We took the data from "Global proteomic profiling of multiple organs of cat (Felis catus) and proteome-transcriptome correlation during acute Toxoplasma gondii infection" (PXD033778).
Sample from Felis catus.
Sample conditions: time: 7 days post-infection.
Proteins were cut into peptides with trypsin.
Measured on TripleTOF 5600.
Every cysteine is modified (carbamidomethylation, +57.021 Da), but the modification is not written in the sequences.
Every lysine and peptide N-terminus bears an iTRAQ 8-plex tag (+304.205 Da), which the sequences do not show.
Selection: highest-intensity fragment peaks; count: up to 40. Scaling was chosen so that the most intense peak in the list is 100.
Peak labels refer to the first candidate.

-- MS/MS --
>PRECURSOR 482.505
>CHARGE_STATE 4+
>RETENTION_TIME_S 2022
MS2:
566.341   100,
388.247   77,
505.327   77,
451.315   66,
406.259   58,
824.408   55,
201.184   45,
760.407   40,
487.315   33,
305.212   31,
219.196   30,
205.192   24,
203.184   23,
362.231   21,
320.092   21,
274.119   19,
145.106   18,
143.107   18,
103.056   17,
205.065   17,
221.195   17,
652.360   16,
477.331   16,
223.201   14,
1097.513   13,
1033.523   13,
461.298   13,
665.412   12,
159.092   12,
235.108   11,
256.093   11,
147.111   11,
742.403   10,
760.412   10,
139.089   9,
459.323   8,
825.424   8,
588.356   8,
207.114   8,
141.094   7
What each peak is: 451.315 (y(1) +K), 566.341 (y(2) +D), 665.412 (y(3) +V), 406.259 (b(1) +T), 505.327 (b(2) +V), 652.360 (b(3) +M[+15.9949]), 824.408 (b(5) +GD), 487.315 (b(2)-H2O), 760.412 (b(5)-CH4SO), 1097.513 (b(8)-H2O), 477.331 (a(2)), 235.108 (int SF), 320.092 (int M[+15.9949]GD), 305.212 (tag ion)
Match: TVM[+15.9949]GDFGSFVDK (near certain, 99%)
Modifications: oxidation on M3
Elemental formula: C72[13C]14H135N19[15N]2O26S
Bonds covered: 7 of 11
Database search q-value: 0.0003
Precursor neutral mass: 1925.991 Da
Residues whose order the peaks leave open: G4-D5, F6-F9